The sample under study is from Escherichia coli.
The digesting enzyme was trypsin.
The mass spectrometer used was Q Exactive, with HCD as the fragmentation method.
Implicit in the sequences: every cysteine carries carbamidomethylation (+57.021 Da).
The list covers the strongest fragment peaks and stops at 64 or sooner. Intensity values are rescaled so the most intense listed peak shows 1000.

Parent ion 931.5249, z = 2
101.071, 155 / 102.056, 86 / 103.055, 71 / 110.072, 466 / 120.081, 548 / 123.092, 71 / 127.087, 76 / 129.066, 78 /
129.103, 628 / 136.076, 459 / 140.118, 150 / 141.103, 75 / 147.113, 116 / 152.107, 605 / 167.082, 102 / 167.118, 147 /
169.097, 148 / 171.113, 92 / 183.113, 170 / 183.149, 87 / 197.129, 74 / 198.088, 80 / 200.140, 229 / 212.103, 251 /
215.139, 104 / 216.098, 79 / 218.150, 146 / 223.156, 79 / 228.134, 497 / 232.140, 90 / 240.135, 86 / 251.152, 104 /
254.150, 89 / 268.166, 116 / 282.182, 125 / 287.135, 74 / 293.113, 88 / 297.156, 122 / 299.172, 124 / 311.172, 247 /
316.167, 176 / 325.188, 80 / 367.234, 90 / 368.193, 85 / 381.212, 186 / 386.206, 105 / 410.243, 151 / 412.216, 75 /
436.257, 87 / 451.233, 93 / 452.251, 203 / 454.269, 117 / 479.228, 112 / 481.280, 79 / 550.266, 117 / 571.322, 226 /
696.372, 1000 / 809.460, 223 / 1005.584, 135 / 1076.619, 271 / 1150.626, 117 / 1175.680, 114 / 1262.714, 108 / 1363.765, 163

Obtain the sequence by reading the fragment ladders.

With m/z 931.5249 and charge 2+, the precursor has a neutral mass of 1861.035 Da.

With water plus a proton (19.018) as the starting point, the y ladder from the C-terminus reads:
y1 147.113: +128.095 = K
y2 218.150: +71.037 = A
y3 381.212: +163.062 = Y
y4 452.251: +71.039 = A
y6 696.372: +244.121 = a gap consistent with F + P, or L/I + M
y7 809.460: +113.088 = L/I
y? 1005.584: +196.124 = a gap consistent with P + V
y? 1076.619: +71.035 = A
y? 1175.680: +99.061 = V
y? 1262.714: +87.034 = S
y? 1363.765: +101.051 = T
Subtracting the last y ion from MH+: 498.28 = residues not identified by this step

b series, read from the N-terminus, starting from a proton (1.007):
b? 129.066: +128.059 = a gap consistent with Q, or A + G
b? 228.134: +99.068 = V
b? 299.172: +71.038 = A
b? 386.206: +87.034 = S

The complement of y 1363.765 lies 113.08 from b 386.206: L/I

These steps get as far as [128.059]VASLTSVA[196.124]L[244.121]AYAK, leaving the gaps open. I and L are not distinguished.

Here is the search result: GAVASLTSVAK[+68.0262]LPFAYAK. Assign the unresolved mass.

GA accounts for the 128.059 gap (calc. 128.059).
K[+68.0262] accounts for the 196.124 gap (calc. 196.121).
PF accounts for the 244.121 gap (calc. 244.121).
Total: 1861.035 Da calculated, 1861.035 Da from the precursor.

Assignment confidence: 99%
Annotated peaks: a(2) (101.071); imm. F (120.081); b(2) (129.066); y(1)-H2O (129.103); imm. Y (136.076); y(1) (147.113); internal-AV (171.113); internal-LT-H2O (197.129); a(3) (200.140); internal-LT (215.139); y(2) (218.150); b(3) (228.134); internal-AK[+68.0262] (268.166); b(4) (299.172); internal-PFA (316.167); internal-VAK[+68.0262] (367.234); b(5)-H2O (368.193); y(3) (381.212); b(5) (386.206); y(4) (452.251); internal-SVAK[+68.0262] (454.269); internal-PFAY (479.228); b(6)-H2O (481.280); internal-PFAYA (550.266); y(6) (696.372); y(7) (809.460); y(8) (1005.584); y(9) (1076.619); y(10) (1175.680); y(11) (1262.714); y(12) (1363.765)